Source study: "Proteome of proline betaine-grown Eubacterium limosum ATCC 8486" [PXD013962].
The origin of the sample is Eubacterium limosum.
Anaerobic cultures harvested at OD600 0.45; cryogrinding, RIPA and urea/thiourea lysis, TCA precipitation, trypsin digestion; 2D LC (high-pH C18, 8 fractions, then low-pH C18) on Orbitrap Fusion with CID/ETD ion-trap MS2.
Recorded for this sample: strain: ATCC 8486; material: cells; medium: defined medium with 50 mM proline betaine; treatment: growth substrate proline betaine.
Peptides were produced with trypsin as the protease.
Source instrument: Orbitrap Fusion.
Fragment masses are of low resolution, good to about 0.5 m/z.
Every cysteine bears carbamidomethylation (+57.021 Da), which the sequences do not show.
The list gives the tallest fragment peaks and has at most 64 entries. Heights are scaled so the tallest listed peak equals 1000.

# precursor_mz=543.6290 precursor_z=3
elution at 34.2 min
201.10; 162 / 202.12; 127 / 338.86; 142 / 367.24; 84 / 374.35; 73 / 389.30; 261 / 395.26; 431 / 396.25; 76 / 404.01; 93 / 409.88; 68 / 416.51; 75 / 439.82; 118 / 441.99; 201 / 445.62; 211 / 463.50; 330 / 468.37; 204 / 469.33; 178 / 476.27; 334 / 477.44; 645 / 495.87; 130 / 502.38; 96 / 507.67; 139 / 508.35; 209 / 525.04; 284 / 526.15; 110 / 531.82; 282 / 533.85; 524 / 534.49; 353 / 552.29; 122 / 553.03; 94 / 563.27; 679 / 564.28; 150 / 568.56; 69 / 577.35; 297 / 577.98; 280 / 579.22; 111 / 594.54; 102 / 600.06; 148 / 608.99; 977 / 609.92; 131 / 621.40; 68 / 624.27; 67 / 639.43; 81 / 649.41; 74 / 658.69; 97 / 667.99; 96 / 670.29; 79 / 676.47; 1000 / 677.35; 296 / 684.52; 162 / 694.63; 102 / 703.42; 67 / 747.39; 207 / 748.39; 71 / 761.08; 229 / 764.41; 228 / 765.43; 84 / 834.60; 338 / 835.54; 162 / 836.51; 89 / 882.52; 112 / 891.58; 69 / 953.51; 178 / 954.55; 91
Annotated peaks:
476.27,y4
563.27,y5 +S
676.47,y6 +L
338.86,y6^2
747.39,y7 +A
374.35,y7^2
409.88,y8^2 +A
495.87,y10^2 +GD
552.29,y11^2 +L
608.99,y12^2 +I
658.69,y13^2 +V
639.43,b6
882.52,b9 +GDA
441.99,b9^2
953.51,b10 +A
477.44,b10^2
533.85,b11^2 +L
577.35,b12^2 +S
684.52,b14^2 +DV
649.41,y13-H2O^2
395.26,b4-H2O
508.35,b5-H2O
621.40,b6-H2O
468.37,b10-H2O^2
525.04,b11-H2O^2
568.56,b12-H2O^2
396.25,b4-H2O 13C
564.28,y5 13C
677.35,y6 13C
748.39,y7 13C
954.55,b10 13C
Ranking:
- ELAVILGDAALSDVDK: confident
Molecular formula: C71H121N17O26 | Precursor error: -1.0 ppm | Measured neutral mass: 1627.865 Da | Order taken from the database: E1-A3, G7-D8, D13-V14, D15-K16